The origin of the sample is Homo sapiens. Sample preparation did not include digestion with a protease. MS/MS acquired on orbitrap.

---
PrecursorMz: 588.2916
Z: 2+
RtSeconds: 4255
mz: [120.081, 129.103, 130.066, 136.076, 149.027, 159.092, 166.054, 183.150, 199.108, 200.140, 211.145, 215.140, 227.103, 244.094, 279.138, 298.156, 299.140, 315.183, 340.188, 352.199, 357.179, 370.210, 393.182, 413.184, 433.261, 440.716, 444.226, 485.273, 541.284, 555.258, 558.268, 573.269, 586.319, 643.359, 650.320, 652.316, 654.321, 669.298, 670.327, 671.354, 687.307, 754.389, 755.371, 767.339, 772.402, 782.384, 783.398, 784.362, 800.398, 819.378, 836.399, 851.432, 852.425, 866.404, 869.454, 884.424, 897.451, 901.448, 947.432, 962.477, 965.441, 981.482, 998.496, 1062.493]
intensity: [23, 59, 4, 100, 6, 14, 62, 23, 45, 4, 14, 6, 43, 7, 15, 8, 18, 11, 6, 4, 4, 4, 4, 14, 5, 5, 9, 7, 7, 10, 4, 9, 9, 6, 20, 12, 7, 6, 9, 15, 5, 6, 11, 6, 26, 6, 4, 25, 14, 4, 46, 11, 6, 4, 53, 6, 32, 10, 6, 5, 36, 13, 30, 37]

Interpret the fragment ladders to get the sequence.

The precursor sits at m/z 588.2916 with charge 2+, so the neutral mass is 1174.569 Da.

The y series goes from the C-terminus, and its starting value is water plus a proton (19.018):
y1 166.054: +147.036 = M(+15.99)
y2 279.138: +113.084 = L/I
y3 393.182: +114.044 = N
y5 650.320: +257.138 = maybe E + K, or R + T; order not shown
y6 836.399: +186.079 = W
y7 965.441: +129.042 = E
y8 1062.493: +97.052 = P
Delta (MH+ - last y): 113.08 = L/I

Series: b; read from: N-terminus; start: a proton (1.007):
b2 211.145: +210.138 = maybe L/I + P; order not shown
b3 340.188: +129.043 = E
b? 897.451: +557.263 = a stretch that the mass alone does not identify
Mass difference, last b ion to MH+ minus H2O: 260.11 = maybe L/I + M(+15.99), or P + Y; order not shown

From these steps alone: LPEW[257.138 Da]NLM[Oxidation]. L = Leu or Ile.

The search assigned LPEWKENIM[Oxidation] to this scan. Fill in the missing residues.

- KE: calculated 257.138, observed 257.138
The peptide's calculated mass is 1174.569 Da.

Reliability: 99%
Fragment assignments: 166.054 y1, 279.138 y2, 393.182 y3, 650.320 y5, 836.399 y6, 965.441 y7, 1062.493 y8, 211.145 b2, 340.188 b3, 897.451 b7, 215.140 y2-CH4SO, 586.319 y5-CH4SO, 772.402 y6-CH4SO, 819.378 y6-NH3, 901.448 y7-CH4SO, 947.432 y7-H2O, 998.496 y8-CH4SO, 440.716 b7-NH3^2, 183.150 a2, 869.454 a7, 357.179 internal ENI, 413.184 internal PEW, 444.226 internal EWK, 485.273 internal KENI, 558.268 internal WKEN, 573.269 internal EWKE, 784.362 internal PEWKEN, 159.092 W immonium